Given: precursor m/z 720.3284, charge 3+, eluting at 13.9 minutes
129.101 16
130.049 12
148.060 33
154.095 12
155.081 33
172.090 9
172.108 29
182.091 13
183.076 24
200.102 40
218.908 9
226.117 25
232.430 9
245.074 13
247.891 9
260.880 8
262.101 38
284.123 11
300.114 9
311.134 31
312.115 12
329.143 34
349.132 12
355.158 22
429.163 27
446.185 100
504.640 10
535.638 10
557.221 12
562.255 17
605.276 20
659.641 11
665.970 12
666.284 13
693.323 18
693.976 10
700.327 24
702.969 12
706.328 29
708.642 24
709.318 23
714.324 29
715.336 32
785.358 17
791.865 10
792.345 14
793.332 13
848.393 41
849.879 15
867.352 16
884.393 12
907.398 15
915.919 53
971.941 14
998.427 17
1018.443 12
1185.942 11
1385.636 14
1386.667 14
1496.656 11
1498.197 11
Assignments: 130.049: y_1-H2O+ | 148.060: y_1+ | 172.108: a_2+ | 182.091: b_2-H2O+ | 183.076: b_2-NH3+ | 200.102: b_2+ | 226.117: int. PQ | 245.074: y_2-NH3+ | 262.101: y_2+ | 311.134: b_3-H2O+ | 312.115: b_3-NH3+ | 329.143: b_3+ | 349.132: y_3+ | 355.158: int. EPQ | 429.163: y_4-NH3+ | 446.185: y_4+ | 562.255: b_10-H2O++ | 714.324: prec-H2O+++ | 792.345: b_14-NH3++ | 848.393: b_15-H2O++ | 907.398: y_16-NH3++ | 915.919: y_16++
Possible identities: {"QAEPQESDKQSDKELPSNE": "probable, 90%"}
PTMs: none
Chemical formula: C87H139N25O39
Theoretical neutral mass: 2157.9662 Da
Bond coverage: 6 of 18
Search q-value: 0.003
Protein: Protein meg-1 (meg-1, Q21126)
Location: 618-636
Protein's organism: Caenorhabditis elegans

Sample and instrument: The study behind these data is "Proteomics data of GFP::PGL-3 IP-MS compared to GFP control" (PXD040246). This one is from Caenorhabditis elegans. The protease here was trypsin. Instrument used: Orbitrap Exploris 480. Fragmentation used: HCD.